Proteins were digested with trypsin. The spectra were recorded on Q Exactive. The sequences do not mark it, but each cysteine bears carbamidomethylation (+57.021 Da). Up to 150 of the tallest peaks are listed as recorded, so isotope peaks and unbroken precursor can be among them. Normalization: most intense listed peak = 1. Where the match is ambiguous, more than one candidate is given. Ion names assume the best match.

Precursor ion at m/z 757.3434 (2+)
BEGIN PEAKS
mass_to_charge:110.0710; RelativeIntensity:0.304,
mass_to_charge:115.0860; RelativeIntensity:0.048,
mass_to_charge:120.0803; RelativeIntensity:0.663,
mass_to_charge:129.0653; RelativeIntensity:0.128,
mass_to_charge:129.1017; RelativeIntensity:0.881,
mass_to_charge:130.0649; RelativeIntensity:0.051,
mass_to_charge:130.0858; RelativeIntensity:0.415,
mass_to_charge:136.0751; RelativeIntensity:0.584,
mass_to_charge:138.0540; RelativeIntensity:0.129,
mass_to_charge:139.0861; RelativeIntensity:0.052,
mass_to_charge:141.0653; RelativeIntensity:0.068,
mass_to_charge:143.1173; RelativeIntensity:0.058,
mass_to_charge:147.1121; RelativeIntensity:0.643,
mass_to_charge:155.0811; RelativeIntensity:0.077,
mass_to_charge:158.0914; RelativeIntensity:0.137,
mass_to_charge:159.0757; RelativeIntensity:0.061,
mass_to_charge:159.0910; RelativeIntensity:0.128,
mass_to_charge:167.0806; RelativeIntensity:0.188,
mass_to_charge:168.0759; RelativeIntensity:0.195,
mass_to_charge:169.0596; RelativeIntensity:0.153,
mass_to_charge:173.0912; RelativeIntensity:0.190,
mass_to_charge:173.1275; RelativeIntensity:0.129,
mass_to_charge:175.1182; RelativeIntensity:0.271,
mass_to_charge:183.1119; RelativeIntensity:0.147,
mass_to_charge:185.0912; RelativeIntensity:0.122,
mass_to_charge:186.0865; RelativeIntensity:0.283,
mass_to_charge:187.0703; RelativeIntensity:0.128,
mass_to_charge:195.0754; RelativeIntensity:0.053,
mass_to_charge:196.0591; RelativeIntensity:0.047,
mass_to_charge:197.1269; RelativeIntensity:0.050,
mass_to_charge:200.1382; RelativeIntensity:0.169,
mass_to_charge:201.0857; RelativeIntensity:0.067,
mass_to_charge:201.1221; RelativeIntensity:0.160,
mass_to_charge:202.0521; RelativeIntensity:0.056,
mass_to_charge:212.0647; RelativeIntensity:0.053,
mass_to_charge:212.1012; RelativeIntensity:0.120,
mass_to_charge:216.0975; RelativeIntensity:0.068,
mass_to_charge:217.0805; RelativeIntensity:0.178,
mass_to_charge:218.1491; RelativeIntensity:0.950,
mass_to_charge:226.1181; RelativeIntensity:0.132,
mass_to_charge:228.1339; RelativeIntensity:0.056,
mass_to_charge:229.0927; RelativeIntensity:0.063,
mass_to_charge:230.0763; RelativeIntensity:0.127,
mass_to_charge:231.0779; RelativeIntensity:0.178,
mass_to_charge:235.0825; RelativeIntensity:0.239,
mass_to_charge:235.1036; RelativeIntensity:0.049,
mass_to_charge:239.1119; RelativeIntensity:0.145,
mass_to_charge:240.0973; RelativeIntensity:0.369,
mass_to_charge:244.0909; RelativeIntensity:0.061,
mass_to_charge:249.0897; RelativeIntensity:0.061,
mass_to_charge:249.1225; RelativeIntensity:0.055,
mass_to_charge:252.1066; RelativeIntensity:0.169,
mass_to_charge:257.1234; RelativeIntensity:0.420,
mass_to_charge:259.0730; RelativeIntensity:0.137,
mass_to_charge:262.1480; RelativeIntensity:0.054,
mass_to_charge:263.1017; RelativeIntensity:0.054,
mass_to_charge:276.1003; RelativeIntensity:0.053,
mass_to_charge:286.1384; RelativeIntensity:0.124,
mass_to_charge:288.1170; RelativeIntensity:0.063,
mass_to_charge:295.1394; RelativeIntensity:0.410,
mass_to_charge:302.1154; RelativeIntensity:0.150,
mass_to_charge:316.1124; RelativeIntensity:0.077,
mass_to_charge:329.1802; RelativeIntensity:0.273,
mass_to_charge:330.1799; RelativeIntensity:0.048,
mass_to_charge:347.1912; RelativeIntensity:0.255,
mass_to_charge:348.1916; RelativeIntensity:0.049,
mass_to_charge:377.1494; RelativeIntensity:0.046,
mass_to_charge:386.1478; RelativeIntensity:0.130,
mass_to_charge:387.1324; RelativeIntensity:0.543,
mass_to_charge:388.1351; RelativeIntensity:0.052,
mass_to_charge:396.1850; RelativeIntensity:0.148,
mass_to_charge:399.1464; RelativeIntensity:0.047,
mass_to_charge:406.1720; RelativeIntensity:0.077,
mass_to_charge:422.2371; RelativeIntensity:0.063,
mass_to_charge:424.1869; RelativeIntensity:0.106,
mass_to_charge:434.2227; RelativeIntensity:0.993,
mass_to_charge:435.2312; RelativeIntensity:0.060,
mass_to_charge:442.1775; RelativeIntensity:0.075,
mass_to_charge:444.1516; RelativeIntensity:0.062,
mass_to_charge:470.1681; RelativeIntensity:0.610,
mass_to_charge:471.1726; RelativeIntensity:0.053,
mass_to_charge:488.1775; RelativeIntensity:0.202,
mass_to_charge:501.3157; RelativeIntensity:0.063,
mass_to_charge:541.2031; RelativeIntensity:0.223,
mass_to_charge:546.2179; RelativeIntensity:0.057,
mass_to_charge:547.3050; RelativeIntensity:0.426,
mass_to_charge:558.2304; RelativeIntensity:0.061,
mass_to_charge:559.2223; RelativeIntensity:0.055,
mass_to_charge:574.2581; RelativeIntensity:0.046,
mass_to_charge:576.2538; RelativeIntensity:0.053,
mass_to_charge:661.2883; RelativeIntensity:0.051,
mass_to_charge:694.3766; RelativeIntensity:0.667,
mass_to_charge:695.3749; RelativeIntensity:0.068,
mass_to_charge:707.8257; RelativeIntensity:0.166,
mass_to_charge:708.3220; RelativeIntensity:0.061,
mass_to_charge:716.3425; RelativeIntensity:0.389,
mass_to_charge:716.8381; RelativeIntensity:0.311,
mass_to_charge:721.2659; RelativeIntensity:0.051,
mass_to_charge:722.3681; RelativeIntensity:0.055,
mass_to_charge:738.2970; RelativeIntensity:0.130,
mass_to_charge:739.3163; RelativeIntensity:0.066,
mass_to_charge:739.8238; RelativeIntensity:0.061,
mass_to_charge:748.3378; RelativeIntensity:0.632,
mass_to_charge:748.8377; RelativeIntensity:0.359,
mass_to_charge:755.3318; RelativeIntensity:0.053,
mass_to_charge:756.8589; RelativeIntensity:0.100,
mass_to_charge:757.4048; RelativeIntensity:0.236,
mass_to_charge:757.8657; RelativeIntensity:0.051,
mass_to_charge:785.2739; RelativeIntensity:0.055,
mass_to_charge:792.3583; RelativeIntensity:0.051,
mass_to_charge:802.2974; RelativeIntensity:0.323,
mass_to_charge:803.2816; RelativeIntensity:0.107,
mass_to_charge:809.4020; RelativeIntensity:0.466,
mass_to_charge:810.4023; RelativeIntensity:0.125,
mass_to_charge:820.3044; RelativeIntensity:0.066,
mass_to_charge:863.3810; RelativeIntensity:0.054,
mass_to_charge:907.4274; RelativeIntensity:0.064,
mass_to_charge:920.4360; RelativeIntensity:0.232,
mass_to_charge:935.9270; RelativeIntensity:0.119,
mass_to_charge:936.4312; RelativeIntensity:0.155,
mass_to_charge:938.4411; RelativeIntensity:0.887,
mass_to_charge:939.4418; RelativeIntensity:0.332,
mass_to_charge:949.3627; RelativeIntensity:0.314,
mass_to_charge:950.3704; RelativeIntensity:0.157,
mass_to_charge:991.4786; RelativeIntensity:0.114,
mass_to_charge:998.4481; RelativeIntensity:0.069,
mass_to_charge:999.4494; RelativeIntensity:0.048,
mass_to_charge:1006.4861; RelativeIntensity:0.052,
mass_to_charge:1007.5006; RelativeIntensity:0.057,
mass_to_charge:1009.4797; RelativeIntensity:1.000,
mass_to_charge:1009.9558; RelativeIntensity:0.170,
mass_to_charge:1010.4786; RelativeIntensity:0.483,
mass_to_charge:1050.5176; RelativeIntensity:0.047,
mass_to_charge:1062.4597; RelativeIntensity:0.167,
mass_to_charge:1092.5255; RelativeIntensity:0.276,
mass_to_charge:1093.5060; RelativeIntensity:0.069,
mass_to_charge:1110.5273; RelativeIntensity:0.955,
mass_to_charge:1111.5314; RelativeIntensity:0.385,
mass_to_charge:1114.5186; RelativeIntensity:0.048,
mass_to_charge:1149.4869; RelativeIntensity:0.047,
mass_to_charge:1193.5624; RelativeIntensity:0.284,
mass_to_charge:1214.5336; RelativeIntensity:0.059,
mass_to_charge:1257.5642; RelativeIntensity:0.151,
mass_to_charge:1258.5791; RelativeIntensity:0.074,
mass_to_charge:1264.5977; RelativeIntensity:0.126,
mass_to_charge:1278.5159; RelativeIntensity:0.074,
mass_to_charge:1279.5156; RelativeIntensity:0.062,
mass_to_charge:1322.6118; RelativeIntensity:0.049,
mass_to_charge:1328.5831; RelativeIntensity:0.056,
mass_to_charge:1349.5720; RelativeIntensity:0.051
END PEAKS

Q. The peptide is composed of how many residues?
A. The peptide is 14 residues long.

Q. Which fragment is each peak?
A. 120.0803 -> F immonium, 129.0653 -> internal GA, 129.1017 -> y1-18, 130.0858 -> y1-17, 147.1121 -> y1, 155.0811 -> internal TA-18, 158.0914 -> a2, 168.0759 -> b2-18, 169.0596 -> b2-17, 173.0912 -> internal TA, 186.0865 -> b2, 200.1382 -> y2-18, 201.0857 -> internal AE, 201.1221 -> y2-17, 217.0805 -> internal SE, 218.1491 -> y2, 231.0779 -> internal M[Oxidation]T-18, 239.1119 -> b3-18, 240.0973 -> b3-17, 249.0897 -> internal M[Oxidation]T, 257.1234 -> b3, 263.1017 -> internal DF, 276.1003 -> internal GAM[Oxidation], 288.1170 -> internal SEA, 316.1124 -> internal AED, 329.1802 -> y3-18, 330.1799 -> internal FLS-18, 347.1912 -> y3, 348.1916 -> internal FLS, 377.1494 -> internal GAM[Oxidation]T, 386.1478 -> b4-18, 387.1324 -> b4-17, 388.1351 -> b4-17 iso1, 434.2227 -> y4, 488.1775 -> b5-17, 547.3050 -> y5, 558.2304 -> b6-18, 694.3766 -> y6, 695.3749 -> y6 iso1, 748.3378 -> precursor-18^2, 748.8377 -> precursor-18^2 iso1, 802.2974 -> b8-18, 803.2816 -> b8-17, 809.4020 -> y7, 810.4023 -> y7 iso1, 820.3044 -> b8, 920.4360 -> y8-18, 938.4411 -> y8, 939.4418 -> y8 iso1, 949.3627 -> b9-18, 950.3704 -> b9-18 iso1, 991.4786 -> y9-18, 1009.4797 -> y9, 1010.4786 -> y9 iso1, 1062.4597 -> b10-18, 1092.5255 -> y10-18, 1093.5060 -> y10-17, 1110.5273 -> y10, 1111.5314 -> y10 iso1, 1149.4869 -> b11-18, 1193.5624 -> y11-64, 1257.5642 -> y11, 1264.5977 -> y12-64, 1278.5159 -> b12-18, 1279.5156 -> b12-18 iso1, 1349.5720 -> b13-18

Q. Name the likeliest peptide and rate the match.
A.
1. QGAM[Oxidation]TAEDFLSEAK [very strong, 99%]

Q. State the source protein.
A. Tyrosine-protein kinase (MEDL_53516, A0A8S3U615), residues 270 to 283.

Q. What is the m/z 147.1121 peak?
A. The ion observed at m/z 147.1121 is y1. It represents the last residue (K), charge 1+.

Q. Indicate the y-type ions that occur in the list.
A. y1, y2, y3, y4, y5, y6, y7, y8, y9, y10 and y11.

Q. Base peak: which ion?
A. At m/z 1009.4797 the ion is y9, which denotes the last 9 residues (AEDFLSEAK), charge 1+.